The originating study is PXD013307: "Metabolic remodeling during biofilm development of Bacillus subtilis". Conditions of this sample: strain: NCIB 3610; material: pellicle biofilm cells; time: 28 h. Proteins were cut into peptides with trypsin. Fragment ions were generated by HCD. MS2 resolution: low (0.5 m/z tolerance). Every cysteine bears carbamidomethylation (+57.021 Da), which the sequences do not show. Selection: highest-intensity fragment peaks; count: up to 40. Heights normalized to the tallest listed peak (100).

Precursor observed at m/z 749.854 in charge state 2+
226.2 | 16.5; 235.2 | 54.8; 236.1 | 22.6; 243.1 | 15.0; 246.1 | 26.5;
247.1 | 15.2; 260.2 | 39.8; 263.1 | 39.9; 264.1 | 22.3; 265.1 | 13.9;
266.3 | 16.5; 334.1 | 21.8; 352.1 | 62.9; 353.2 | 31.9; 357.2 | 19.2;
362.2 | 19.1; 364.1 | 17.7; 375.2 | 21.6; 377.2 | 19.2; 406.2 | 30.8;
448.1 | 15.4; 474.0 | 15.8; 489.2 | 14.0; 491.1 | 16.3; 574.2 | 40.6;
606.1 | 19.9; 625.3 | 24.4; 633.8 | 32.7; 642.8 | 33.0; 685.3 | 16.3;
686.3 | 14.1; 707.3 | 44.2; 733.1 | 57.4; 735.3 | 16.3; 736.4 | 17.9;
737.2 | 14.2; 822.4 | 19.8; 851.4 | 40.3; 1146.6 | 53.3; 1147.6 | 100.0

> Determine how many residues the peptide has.
Peptide length = 12 residues.

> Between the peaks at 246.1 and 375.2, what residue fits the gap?
The match is glutamate (E): gap 129.1, residue mass 129.0.

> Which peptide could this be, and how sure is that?
1. (pyro)-QYMQNPEHIEVK - very strong, 99%

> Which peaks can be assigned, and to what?
246.1 y2
375.2 y3
625.3 y5
851.4 y7
406.2 b3
357.2 y3-H2O
736.4 y6-H2O

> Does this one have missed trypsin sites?
No.

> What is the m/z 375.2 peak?
The signal at m/z 375.2 is annotated y3: the last 3 residues (EVK), charge 1+.

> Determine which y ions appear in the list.
y2, y3, y5 and y7.